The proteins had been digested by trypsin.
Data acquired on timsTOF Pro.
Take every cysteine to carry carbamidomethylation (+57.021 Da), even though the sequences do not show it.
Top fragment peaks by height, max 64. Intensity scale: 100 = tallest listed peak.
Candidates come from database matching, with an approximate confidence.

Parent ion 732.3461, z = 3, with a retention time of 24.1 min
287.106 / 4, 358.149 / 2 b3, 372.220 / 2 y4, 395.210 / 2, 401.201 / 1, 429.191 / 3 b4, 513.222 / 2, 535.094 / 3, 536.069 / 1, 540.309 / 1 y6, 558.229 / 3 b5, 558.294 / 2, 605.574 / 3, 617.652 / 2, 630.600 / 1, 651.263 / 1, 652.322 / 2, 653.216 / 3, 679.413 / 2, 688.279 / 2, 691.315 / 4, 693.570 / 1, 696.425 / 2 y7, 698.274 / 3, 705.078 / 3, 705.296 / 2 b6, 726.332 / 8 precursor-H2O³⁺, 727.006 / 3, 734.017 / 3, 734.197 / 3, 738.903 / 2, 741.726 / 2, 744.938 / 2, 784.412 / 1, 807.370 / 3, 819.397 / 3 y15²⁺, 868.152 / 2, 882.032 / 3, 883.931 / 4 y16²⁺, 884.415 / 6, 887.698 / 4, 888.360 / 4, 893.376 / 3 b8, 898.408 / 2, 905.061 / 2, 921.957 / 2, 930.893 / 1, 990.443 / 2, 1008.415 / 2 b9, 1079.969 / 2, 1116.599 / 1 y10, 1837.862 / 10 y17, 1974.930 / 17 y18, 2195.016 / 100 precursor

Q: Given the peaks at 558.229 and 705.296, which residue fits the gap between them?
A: It works out to 147.067, which fits phenylalanine (F) (residue mass 147.068).

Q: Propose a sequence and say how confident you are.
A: YGHAEFTSDAEQYRPAPGAK - confident

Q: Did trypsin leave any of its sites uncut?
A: Missed cleavages: none.

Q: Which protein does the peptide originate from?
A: ER-bound oxygenase mpaB/mpaB'/Rubber oxygenase catalytic domain-containing protein (CCNA_00958, A0A0H3C887), residues 418 to 437.

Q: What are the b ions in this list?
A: b3, b4, b5, b6, b8 and b9.

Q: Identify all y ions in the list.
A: y4, y6, y7, y10, y15, y16, y17 and y18.